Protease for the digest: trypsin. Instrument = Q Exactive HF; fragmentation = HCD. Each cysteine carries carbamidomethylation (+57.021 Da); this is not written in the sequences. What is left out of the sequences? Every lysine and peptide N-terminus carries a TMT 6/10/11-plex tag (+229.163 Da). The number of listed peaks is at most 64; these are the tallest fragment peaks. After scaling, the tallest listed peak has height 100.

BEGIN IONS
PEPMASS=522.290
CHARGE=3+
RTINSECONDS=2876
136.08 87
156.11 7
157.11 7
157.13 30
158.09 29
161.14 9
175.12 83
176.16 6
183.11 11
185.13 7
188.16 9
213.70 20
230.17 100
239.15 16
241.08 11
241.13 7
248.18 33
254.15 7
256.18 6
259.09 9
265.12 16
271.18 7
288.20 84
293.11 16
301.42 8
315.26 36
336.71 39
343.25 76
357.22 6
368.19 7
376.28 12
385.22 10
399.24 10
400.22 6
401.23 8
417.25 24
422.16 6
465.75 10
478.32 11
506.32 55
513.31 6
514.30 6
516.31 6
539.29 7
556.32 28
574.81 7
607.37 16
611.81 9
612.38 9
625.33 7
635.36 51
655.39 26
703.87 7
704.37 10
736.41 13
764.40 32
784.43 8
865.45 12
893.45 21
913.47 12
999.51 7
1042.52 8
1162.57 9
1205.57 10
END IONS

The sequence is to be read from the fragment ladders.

Precursor m/z 522.290 at 3+ works out to 1563.848 Da neutral mass.

Series: y; read from: C-terminus; start: water plus a proton (19.018):
y1 175.12: +156.10 = R
y2 288.20: +113.08 = L/I
y3 417.25: +129.05 = E
MH+ - last y ion: 1147.61 = an unresolved gap

b-ion series, N-terminus onward, starting at 1.007 (a proton):
b1 343.25: +342.24 = L/I with the terminal +229.16
b2 506.32: +163.07 = Y
b3 635.36: +129.04 = E
b4 764.40: +129.04 = E
b5 893.45: +129.05 = E

Given the precursor mass, the b ion at 893.45 and the y ion at 417.25 break bonds that are 255.16 apart: a gap that fits R + V (order open)

Putting the steps together: LYEEE(255.16 Da)ELR. This is not a full sequence. Leu and Ile weigh the same, so both are written L.

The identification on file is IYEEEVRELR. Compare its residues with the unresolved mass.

- VR: calculated 255.170, observed 255.16
The peptide's calculated mass is 1563.846 Da.

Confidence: firm, 99%
Marked peaks:
ion	m/z
imm(Y)	136.08
y1-H2O	157.11
y1-NH3	158.09
y1	175.12
intact tag	230.17
int(EE-H2O)	241.08
int(VR)	256.18
int(EE)	259.09
int(YE-CO)	265.12
y2-NH3	271.18
y2	288.20
int(YE)	293.11
a1	315.26
y5++	336.71
b1	343.25
int(EVR)	385.22
y3-H2O	399.24
y3-NH3	400.22
y6++	401.23
y3	417.25
int(YEE)	422.16
y7++	465.75
a2	478.32
b2	506.32
y4-NH3	556.32
b7++	574.81
a3	607.37
y9++	611.81
b3	635.36
y5-NH3	655.39
a4	736.41
b4	764.40
y6-NH3	784.43
a5	865.45
b5	893.45
y7-NH3	913.47
y8-NH3	1042.52
y9-NH3	1205.57